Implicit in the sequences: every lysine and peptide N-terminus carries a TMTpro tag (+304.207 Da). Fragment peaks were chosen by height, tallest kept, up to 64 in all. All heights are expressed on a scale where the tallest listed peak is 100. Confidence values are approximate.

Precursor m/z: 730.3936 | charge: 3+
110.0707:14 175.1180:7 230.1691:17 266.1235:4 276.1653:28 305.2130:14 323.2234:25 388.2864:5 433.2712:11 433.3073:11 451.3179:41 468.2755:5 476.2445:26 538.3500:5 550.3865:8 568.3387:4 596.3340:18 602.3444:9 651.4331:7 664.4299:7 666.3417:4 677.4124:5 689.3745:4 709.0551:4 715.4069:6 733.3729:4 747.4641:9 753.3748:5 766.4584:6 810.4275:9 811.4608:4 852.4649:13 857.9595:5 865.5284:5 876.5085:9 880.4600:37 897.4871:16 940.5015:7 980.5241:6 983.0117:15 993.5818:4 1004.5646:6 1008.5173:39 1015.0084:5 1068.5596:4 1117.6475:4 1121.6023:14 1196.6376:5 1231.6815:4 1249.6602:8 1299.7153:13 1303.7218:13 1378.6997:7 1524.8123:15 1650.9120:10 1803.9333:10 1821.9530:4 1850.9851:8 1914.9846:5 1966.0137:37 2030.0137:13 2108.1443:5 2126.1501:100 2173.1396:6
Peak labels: y1 +K = 451.3179, y2 +V = 550.3865, y3 +N = 664.4299, y4 +M(+15.99) = 811.4608, y5 +E = 940.5015, y6 +Q = 1068.5596, b1 +Q = 433.2712, b2 +Y = 596.3340, b4 +FH = 880.4600, b5 +Q = 1008.5173, b6 +L = 1121.6023, b7 +Q = 1249.6602, b8 +E = 1378.6997, y1-H2O = 433.3073, y4-CH4SO = 747.4641, y5-CH4SO = 876.5085, y6-CH4SO = 1004.5646, y7-CH4SO = 1117.6475, a2 = 568.3387, a3 = 715.4069, a4 = 852.4649, a5 = 980.5241, prec-CH4SO+++ = 709.0551, imm(H) = 110.0707, cleaved tag = 305.2130
Leading candidate: QYFHQLQEM(+15.99)NVK
ID confidence: secure, 99%
Other possibilities: none found
Modified residues: oxidation on M9
Elemental formula: C86[13C]14H155N21[15N]4O27S
Calculated monoisotopic mass: 2188.1596 Da
Precursor error: -0.3 ppm
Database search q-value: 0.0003
Protein: Leucine-rich PPR motif-containing protein, mitochondrial (Lrpprc, Q6PB66)
Observed mass: 2188.159 Da

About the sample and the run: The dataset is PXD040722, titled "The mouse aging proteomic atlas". The biological source of the sample is Mus musculus. Conditions of this sample: strain: C57BL/6J; genotype: wild type; mixed in run: ages 6, 15, 24 and 30 months. The enzyme used for digestion was trypsin. Analysis was carried out on Orbitrap Fusion Lumos.